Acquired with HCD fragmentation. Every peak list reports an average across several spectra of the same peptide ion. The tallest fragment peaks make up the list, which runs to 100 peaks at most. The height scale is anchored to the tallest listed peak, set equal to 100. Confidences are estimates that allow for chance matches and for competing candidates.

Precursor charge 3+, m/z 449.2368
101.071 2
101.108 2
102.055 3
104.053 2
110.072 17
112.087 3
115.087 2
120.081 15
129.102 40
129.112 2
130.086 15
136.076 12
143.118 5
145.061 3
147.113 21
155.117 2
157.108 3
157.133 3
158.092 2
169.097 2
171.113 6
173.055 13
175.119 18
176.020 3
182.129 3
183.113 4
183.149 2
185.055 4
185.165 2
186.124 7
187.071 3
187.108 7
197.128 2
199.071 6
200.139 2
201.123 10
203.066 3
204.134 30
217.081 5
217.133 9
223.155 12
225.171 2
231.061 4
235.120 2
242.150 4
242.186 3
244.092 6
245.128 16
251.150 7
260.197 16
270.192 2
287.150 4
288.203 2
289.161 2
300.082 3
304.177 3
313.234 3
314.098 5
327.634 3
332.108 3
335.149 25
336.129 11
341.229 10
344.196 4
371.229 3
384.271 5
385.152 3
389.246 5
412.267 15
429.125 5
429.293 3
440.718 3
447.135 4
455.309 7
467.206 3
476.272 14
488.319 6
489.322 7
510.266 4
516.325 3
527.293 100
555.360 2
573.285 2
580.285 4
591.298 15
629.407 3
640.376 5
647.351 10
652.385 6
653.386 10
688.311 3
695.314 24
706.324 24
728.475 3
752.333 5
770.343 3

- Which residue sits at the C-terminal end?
  Lysine, K.

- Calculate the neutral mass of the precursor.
  1344.689 Da, i.e. (m/z − 1.00728) × 3.

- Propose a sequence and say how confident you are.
  1. RIAADIDDSELK (prob. 0.99)

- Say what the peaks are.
    101.108 imm. K
  102.055 imm. E
  112.087 imm. R-NH3
  129.102 y1-H2O
  129.112 a1
  130.086 y1-NH3
  147.113 y1
  242.186 y2-H2O
  260.197 y2
  270.192 b2
  287.150 y5-H2O++
  313.234 a3
  314.098 int(DSE-H2O)
  332.108 int(DSE)
  341.229 b3
  371.229 y3-H2O
  384.271 a4
  412.267 b4
  447.135 int(DDSE)
  476.272 y4
  510.266 b5-NH3
  527.293 b5
  573.285 y5-H2O
  591.298 y5
  640.376 b6
  688.311 y6-H2O
  706.324 y6

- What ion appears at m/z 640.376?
  The m/z 640.376 peak is b6, meaning the first 6 residues (RIAADI), charge 1+.

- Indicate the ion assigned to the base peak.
  Peak at m/z 527.293, assigned b5: the first 5 residues (RIAAD), charge 1+.

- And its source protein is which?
  Uncharacterized protein YhiI (yhiI, P37626), residues 204 to 215.

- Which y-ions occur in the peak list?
  y1, y2, y4, y5 and y6.